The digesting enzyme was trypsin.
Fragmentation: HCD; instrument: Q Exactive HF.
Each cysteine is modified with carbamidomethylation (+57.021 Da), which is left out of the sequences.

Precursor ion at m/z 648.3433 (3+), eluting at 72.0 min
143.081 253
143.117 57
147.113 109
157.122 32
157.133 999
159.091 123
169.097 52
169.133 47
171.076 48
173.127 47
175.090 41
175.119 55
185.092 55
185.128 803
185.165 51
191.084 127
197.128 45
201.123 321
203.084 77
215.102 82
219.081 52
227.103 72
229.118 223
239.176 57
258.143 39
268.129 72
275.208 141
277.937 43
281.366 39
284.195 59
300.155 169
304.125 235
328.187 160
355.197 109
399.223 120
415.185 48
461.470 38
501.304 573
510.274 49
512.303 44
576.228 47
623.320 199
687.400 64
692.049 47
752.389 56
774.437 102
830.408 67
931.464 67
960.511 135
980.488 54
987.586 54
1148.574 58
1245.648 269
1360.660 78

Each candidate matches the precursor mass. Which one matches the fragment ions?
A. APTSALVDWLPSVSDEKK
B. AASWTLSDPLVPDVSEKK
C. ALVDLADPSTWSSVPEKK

Option C, ALVDLADPSTWSSVPEKK. Count the b and y ions that match: 3 for A, 3 for B and 15 for C.

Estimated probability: 0.99
Marked peaks:
ion	m/z
a2	157.133
b2	185.128
y4	501.304
int. DL-CO	201.123
y11	1245.648
int. DL	229.118
y11++	623.320
int. DLA	300.155
int. LVD	328.187
y2	275.208
y8	960.511
Imm-W	159.091
b4	399.223
int. PEK	355.197
y1	147.113
y7	774.437
int. VD	215.102
y12	1360.660
int. PE	227.103
y15++	830.408
y6	687.400
b3	284.195
y10	1148.574
int. PS	185.092
int. VP-CO	169.133
int. VP	197.128
b5	512.303
int. EK	258.143